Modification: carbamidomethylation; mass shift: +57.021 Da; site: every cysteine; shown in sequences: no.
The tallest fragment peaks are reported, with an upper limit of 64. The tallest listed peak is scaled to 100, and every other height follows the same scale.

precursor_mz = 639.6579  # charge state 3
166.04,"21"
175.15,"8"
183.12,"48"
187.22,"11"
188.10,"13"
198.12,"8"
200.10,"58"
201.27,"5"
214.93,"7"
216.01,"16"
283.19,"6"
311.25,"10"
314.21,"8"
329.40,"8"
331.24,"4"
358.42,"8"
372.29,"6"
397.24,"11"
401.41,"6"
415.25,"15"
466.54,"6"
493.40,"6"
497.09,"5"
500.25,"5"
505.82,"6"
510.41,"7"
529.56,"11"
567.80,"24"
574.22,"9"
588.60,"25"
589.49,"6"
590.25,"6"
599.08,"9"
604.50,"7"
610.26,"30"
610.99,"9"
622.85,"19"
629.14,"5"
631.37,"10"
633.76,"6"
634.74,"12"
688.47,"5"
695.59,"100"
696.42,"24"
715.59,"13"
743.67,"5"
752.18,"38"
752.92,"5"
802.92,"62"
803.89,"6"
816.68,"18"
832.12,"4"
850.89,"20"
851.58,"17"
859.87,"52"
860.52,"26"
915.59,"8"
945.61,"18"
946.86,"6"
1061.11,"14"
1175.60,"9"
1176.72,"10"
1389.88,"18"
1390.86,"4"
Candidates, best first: {"AQNTIDVDDETGEKLIR": "confident, 99%"}
Mods: none; Formula: C79H133N23O32; Precursor mass error: +1.7 ppm; Cleavages seen: 11 of 16; Source protein: Probable transcriptional regulatory protein Mchl_0946 (Mchl_0946, B7L273); Order taken from the database: A1-Q2, D6-V7, G12-E13
Ion assignments:
y1	175.15
b2-17	183.12
b2	200.10
b3	314.21
y6^2	358.42
b4-18	397.24
y3	401.41
b4	415.25
b5-18	510.41
y4	529.56
y10^2	588.60
y16-18^3	610.26
y11-18^2	629.14
y12^2	695.59
y6	715.59
y13^2	752.18
y7	816.68
y15^2	859.87
y8	945.61
y10	1175.60
y12	1389.88
y12 iso1	1390.86

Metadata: Sample source (organism): Methylorubrum extorquens PA1. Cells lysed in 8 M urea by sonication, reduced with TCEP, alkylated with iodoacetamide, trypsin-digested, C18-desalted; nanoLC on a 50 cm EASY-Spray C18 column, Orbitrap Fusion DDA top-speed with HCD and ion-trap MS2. The sample: strain: PA1; material: bacterial cells. Cleavage enzyme: trypsin. Spectra from Orbitrap Fusion, fragmentation method HCD. Fragments were measured at unit resolution, so match them within 0.5 m/z.